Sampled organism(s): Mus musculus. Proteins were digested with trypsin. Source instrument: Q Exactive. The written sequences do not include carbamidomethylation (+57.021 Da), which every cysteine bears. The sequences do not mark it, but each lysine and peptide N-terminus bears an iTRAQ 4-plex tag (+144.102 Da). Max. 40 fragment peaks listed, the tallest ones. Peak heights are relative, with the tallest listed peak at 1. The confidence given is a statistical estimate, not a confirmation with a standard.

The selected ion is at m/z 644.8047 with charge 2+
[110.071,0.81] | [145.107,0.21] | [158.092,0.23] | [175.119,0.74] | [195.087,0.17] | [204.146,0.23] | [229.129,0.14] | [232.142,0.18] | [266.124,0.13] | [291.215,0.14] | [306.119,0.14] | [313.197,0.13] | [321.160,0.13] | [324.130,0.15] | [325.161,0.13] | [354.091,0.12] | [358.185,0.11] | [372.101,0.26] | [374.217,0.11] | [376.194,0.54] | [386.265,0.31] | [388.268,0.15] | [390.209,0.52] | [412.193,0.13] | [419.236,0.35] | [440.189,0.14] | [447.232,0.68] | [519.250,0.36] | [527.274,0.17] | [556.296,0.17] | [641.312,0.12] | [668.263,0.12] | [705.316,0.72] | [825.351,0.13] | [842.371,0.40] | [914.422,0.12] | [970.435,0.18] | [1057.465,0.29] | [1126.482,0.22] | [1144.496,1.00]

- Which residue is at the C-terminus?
  That is arginine (R).

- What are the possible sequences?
  SSGAHGEEGSAR (confidence 99%)

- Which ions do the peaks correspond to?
  immonium H = 110.071, y1-NH3 = 158.092, y1 = 175.119, internal-HG = 195.087, a1 = 204.146, y2-NH3 = 229.129, b1 = 232.142, internal-GAH = 266.124, internal-HGE-H2O = 306.119, b6++ = 321.160, internal-HGE = 324.130, b3-H2O = 358.185, b3 = 376.194, y4 = 390.209, a4 = 419.236, b4 = 447.232, y5 = 519.250, b6 = 641.312, y7 = 705.316, y8-NH3 = 825.351, y8 = 842.371, y10 = 970.435, y11 = 1057.465